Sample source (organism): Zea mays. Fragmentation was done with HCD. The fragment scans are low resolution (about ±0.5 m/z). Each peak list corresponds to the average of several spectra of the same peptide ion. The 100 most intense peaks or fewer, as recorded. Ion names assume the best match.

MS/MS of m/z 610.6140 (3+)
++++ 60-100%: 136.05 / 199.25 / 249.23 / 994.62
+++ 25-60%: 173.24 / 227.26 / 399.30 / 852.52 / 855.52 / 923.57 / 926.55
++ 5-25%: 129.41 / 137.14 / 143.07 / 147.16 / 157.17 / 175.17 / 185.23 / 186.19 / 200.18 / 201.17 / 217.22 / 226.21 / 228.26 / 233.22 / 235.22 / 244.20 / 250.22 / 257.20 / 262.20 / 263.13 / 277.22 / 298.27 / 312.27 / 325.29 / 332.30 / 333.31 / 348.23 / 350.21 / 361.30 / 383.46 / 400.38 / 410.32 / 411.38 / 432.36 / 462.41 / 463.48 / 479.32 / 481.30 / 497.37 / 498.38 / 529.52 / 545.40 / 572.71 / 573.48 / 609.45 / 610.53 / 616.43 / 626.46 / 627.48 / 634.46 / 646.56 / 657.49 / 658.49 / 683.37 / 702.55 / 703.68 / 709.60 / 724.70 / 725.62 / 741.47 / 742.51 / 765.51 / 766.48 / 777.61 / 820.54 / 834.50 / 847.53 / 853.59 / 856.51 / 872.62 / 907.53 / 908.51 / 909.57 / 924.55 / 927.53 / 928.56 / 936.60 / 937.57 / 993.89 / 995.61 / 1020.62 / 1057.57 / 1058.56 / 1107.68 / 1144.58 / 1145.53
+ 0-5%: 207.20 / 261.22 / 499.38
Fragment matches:
ion	m/z
y1+ +R	175.17
y2+ +H	312.27
y3+ +S	399.30
y4+ +V	498.38
y5+ +Q	626.46
y6+ +D	741.47
y7+ +N	855.52
y8+ +A	926.55
y9+ +M	1057.57
y9++	529.52
y10+ +S	1144.58
y10++	572.71
y11++ +F	646.56
y13++ +FD	777.61
b2+ +YI	277.22
b9++	545.40
y4-NH3+	481.30
b8-H2O++	479.32
a2+	249.23
immonium Y	136.05
y3+ isotope	400.38
y4+ isotope	499.38
y5+ isotope	627.48
y6+ isotope	742.51
y7+ isotope	856.51
y8+ isotope	927.53
y9+ isotope	1058.56
y10+ isotope	1145.53
Shortlist:
#1 YIFDFSMANDQVSHR - 0.99
Chemical formula: C81H116N22O25S
Monoisotopic mass: 1828.8203 Da
Intensity explained: 41%
Species: Zea mays
Order not shown by the fragments: Y1-I2, F3-D4